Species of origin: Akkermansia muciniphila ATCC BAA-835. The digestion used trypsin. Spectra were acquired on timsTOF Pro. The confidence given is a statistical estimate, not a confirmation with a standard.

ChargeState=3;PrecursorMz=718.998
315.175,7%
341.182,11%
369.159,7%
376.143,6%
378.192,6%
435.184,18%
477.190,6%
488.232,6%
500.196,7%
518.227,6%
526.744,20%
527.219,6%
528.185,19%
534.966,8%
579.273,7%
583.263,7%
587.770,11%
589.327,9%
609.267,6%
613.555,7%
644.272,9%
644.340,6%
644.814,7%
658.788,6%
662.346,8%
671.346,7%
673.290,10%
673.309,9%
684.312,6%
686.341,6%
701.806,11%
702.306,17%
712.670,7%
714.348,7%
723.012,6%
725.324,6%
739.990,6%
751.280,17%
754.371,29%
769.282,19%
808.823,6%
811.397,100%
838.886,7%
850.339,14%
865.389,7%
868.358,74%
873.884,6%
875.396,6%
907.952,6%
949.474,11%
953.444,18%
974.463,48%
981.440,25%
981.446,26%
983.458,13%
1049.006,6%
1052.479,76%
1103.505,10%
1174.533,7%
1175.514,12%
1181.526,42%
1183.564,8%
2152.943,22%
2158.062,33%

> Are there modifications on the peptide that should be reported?
Yes. To be listed: carbamidomethylation on C1.

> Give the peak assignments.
{"754.371": "y6+", "811.397": "y7+ +G", "974.463": "y8+ +Y", "1103.505": "y9+ +E", "1174.533": "y10+ +A", "587.770": "y10++", "528.185": "b4+", "769.282": "b7+ +PGS", "868.358": "b8+ +V", "981.446": "b9+ +I", "1052.479": "b10+ +A", "526.744": "b10++", "1181.526": "b11+ +E", "873.884": "b16++", "751.280": "b7-H2O+", "376.143": "b7-H2O++", "850.339": "b8-H2O+", "953.444": "a9+", "341.182": "int PGSV"}

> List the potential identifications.
C[+57.0215]EHTPGSVIAEYGPFTFDK (0.99)

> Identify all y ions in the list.
y6, y7, y8, y9 and y10.

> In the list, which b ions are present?
b4, b7, b8, b9, b10, b11 and b16.

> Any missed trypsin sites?
None.

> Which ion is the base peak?
The annotation at m/z 811.397 is y7+, which stands for the last 7 residues (GPFTFDK), charge 1+.